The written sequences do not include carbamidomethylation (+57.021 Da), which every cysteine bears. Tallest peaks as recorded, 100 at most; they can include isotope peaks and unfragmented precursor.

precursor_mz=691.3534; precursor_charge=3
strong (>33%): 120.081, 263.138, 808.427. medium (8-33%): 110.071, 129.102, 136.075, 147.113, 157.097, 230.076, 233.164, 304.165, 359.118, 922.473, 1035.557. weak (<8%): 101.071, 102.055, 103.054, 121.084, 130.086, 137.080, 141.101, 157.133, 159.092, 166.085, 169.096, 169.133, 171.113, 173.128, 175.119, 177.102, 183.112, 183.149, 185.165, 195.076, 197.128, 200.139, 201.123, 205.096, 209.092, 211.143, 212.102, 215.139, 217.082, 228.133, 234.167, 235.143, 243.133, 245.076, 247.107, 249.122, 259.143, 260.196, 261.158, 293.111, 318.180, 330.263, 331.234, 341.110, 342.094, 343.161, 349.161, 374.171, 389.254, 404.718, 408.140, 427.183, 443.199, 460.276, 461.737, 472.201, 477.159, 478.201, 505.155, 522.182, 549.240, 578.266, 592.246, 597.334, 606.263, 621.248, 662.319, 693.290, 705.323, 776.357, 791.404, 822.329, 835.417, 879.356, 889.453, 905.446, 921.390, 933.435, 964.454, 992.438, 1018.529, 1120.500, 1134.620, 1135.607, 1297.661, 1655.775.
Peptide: VGFINDEYVLNPNHEALK - 0.99
Cleavages seen: 11 of 17
Observed mass: 2071.038 Da
Order not fixed by the main ion series: V1-G2, I4-Y8, P12-N13
Assigned peaks: imm. E at 102.055 | imm. H at 110.071 | imm. F at 120.081 | imm. F iso1 at 121.084 | a2 at 129.102 | y1-NH3 at 130.086 | imm. Y at 136.075 | imm. Y iso1 at 137.080 | y1 at 147.113 | b2 at 157.097 | int GF-CO at 177.102 | int IN-CO at 200.139 | int GF at 205.096 | int NP at 212.102 | int DE-CO at 217.082 | int IN at 228.133 | int ND at 230.076 | int FI-CO at 233.164 | int FI-CO iso1 at 234.167 | int YV-CO at 235.143 | int DE at 245.076 | y2 at 260.196 | int FI at 261.158 | int YV at 263.138 | int EY at 293.111 | b3 at 304.165 | int GFI at 318.180 | y3 at 331.234 | int NDE-H2O at 341.110 | int IND at 343.161 | int PNH at 349.161 | int NDE at 359.118 | y7++ at 404.718 | int DEY at 408.140 | y4 at 460.276 | y8++ at 461.737 | int INDE at 472.201 | int PNHE at 478.201 | int NDEY at 522.182 | int PNHEA at 549.240 | y5 at 597.334 | int PNHEAL at 662.319 | y7-NH3 at 791.404 | y7 at 808.427 | y8-NH3 at 905.446 | b8-NH3 at 921.390 | y8 at 922.473 | y9-NH3 at 1018.529 | y9 at 1035.557 | y10 at 1134.620

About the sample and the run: Protease for the digest: trypsin. Instrument | Q Exactive. Peaks come from MaxQuant's processed lists, in which most multiply charged fragments are given as 1+.